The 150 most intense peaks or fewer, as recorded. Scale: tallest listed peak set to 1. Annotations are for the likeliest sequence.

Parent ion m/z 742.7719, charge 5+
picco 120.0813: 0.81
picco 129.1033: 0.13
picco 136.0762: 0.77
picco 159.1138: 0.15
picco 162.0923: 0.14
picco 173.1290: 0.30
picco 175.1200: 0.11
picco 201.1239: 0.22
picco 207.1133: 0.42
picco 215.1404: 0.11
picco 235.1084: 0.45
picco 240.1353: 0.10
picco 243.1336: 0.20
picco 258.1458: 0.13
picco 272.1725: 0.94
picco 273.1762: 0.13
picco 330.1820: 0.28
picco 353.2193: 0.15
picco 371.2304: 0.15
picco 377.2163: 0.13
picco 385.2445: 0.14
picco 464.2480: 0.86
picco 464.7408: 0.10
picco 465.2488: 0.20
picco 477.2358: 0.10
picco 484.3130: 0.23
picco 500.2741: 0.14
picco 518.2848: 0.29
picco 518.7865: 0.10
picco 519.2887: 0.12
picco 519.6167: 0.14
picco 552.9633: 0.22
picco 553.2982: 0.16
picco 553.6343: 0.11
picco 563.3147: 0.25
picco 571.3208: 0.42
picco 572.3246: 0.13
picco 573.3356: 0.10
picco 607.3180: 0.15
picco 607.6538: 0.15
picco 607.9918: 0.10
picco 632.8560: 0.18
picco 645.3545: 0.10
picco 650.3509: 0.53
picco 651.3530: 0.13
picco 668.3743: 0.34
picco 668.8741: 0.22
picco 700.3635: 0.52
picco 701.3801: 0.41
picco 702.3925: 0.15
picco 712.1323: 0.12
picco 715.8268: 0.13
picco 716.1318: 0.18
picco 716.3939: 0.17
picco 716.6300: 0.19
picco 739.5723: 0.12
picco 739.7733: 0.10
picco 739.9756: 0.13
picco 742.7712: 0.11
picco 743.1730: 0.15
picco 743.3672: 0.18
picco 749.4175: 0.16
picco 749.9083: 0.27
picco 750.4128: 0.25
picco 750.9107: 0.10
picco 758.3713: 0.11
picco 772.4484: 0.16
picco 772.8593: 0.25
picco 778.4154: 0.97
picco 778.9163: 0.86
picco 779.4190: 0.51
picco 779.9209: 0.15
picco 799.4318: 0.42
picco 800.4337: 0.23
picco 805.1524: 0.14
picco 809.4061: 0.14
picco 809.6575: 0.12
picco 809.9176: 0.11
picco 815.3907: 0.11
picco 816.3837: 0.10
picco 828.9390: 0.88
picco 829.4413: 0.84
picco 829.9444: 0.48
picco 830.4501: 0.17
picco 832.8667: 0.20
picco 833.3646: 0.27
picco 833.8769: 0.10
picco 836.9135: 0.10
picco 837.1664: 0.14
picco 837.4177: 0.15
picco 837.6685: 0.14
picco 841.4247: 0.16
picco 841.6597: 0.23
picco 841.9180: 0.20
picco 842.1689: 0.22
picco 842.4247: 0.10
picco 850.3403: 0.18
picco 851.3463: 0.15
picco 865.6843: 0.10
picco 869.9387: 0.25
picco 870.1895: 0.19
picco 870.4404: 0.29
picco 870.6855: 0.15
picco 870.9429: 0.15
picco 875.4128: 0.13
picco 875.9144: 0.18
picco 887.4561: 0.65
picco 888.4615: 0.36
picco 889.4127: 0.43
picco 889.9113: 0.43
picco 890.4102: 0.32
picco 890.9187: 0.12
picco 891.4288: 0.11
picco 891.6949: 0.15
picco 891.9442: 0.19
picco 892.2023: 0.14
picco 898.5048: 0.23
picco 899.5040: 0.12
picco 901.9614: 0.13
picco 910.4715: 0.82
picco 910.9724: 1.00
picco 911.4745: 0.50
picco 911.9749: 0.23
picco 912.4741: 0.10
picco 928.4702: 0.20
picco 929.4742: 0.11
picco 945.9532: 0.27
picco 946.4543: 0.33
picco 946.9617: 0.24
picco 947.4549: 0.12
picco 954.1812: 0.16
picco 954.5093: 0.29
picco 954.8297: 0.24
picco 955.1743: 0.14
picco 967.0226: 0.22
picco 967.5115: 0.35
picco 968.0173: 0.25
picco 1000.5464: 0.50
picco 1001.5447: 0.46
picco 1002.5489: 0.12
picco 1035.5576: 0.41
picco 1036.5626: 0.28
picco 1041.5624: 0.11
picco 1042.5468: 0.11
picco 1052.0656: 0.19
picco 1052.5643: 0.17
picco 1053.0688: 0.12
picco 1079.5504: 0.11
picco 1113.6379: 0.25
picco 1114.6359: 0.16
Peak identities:
- 910.9724: y(16)^2+ isotope
- 778.4154: y(14)^2+
- 272.1725: y(2)
- 828.9390: y(15)^2+
- 778.9163: y(14)^2+ isotope
- 464.2480: internal YATK
- 829.4413: y(15)^2+ isotope
- 910.4715: y(16)^2+
- 120.0813: imm F
- 136.0762: imm Y
- 700.3635: y(6)
- 779.4190: y(14)^2+ 2nd isotope
- 911.4745: y(16)^2+ 2nd isotope
- 829.9444: y(15)^2+ 2nd isotope
- 235.1084: b(2)
- 889.4127: b(15)^2+
- 889.9113: b(15)^2+ isotope
- 207.1133: a(2)
- 799.4318: y(7)
- 571.3208: y(5)
- 1035.5576: y(9)
- 668.3743: y(12)^2+
- 946.4543: b(16)^2+ isotope
- 890.4102: b(15)^2+ 2nd isotope
- 173.1290: internal SI-CO
- 518.2848: y(9)^2+
- 1036.5626: y(9) isotope
- 330.1820: b(3)-H2O
- 749.9083: y(13)^2+
- 833.3646: b(14)^2+ isotope
- 945.9532: b(16)^2+
- 750.4128: y(13)^2+ isotope
- 946.9617: b(16)^2+ 2nd isotope
- 898.5048: y(8)
- 800.4337: y(7) isotope
- 911.9749: y(16)^2+ 3rd isotope
- 552.9633: y(15)^3+
- 967.0226: y(17)^2+
- 668.8741: y(12)^2+ isotope
- 201.1239: internal SI
- 832.8667: b(14)^2+
- 243.1336: internal IE
- 465.2488: internal HVVE
- 1052.0656: y(19)^2+
- 850.3403: b(7)
- 632.8560: y(11)^2+
- 830.4501: y(15)^2+ 3rd isotope
- 1052.5643: y(19)^2+ isotope
- 553.2982: y(15)^3+ isotope
- 607.6538: y(16)^3+ isotope
- 779.9209: y(14)^2+ 3rd isotope
- 851.3463: b(7) isotope
- 607.3180: y(16)^3+
- 500.2741: y(13)^3+
- 273.1762: y(2) isotope
- 572.3246: y(5) isotope
- 901.9614: y(16)-NH3^2+
- 1053.0688: y(19)^2+ 2nd isotope
- 899.5040: y(8) isotope
- 519.2887: y(9)^2+ 2nd isotope
- 947.4549: b(16)^2+ 3rd isotope
- 890.9187: b(15)^2+ 3rd isotope
- 758.3713: internal PKMHTY
- 215.1404: internal IE-CO
- 175.1200: y(1)
- 553.6343: y(15)^3+ 2nd isotope
- 742.7712: prec^5+
- 607.9918: y(16)^3+ 2nd isotope
- 518.7865: y(9)^2+ isotope
- 477.2358: b(4)
- 750.9107: y(13)^2+ 2nd isotope
Suggested sequence: FSIEEEDPKMHTYGIIYTGYATKHVVEGLEPR
Estimated confidence: 0.99
Alternatives: none
Theoretical neutral mass: 3708.8134 Da; Matched intensity: 62%; Bond coverage: 19 of 31; Protein match: Fibronectin type 3 and ankyrin repeat domains protein 1 (FANK1, Q8TC84); Species: Homo sapiens; Precursor neutral mass: 3708.823 Da; Stretches of unproven order: F1-S2, I3-E4, E5-D7, P8-Y13, T22-K23, G28-E30

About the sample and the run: Taxonomy: Homo sapiens. Enzymatic digestion was performed using trypsin. Peptides were fragmented with HCD.